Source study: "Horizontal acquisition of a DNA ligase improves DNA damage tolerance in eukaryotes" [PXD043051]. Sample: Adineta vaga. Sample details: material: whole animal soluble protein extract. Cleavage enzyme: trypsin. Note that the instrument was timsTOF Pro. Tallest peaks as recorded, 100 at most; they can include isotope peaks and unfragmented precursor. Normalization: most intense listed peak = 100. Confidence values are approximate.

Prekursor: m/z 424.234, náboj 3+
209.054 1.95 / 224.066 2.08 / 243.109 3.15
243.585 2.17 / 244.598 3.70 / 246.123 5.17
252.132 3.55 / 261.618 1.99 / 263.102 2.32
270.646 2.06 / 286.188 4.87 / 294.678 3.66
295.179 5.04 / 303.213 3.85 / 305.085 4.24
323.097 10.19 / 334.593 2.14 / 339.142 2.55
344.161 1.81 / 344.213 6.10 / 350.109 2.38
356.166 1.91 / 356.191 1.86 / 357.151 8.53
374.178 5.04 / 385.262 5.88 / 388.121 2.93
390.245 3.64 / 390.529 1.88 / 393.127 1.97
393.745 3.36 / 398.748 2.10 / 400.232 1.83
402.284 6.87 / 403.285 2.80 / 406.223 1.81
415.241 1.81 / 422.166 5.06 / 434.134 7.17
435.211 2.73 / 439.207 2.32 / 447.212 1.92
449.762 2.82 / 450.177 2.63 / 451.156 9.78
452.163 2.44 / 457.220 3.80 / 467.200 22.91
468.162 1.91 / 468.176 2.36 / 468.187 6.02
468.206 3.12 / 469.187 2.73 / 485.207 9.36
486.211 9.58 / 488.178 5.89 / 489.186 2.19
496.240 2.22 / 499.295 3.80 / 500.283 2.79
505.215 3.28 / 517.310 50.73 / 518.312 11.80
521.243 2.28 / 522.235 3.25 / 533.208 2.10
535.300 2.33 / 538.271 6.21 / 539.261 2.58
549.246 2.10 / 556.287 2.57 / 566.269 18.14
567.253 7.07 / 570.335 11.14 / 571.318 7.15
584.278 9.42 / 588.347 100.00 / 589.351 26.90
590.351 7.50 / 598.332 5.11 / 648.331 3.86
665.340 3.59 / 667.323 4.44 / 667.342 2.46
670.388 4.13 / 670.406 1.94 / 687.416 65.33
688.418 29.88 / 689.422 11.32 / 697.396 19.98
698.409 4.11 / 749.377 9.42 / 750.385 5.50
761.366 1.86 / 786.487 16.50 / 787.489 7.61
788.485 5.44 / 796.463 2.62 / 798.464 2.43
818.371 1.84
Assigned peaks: 303.213 is y_2 +KR; 402.284 is y_3 +V; 517.310 is y_4 +D; 588.347 is y_5 +A; 294.678 is y_5(2+); 687.416 is y_6 +V; 344.213 is y_6(2+); 786.487 is y_7 +V; 393.745 is y_7(2+); 243.109 is b_2 +QN; 357.151 is b_3 +N; 485.207 is b_4 +Q; 584.278 is b_5 +V; 286.188 is y_2-NH3; 385.262 is y_3-NH3; 499.295 is y_4-H2O; 500.283 is y_4-NH3; 570.335 is y_5-H2O; 571.318 is y_5-NH3; 670.388 is y_6-NH3; 339.142 is b_3-H2O; 467.200 is b_4-H2O; 468.187 is b_4-NH3; 566.269 is b_5-H2O; 567.253 is b_5-NH3; 665.340 is b_6-H2O; 556.287 is a_5; 403.285 is y_3 M+1; 469.187 is b_4-NH3 M+1; 518.312 is y_4 M+1; 589.351 is y_5 M+1; 590.351 is y_5 M+2; 688.418 is y_6 M+1; 689.422 is y_6 M+2; 787.489 is y_7 M+1
Proposed sequence: QNNQVVADVKR (confident, 99%)
PTMs: none; Elemental formula: C52H91N19O18; Theoretical neutral mass: 1269.6789 Da; Intensity explained: 67%; Cleavages seen: 8 of 10; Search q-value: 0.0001; Measured neutral mass: 1269.680 Da; Order taken from the database: Q1-N2, K10-R11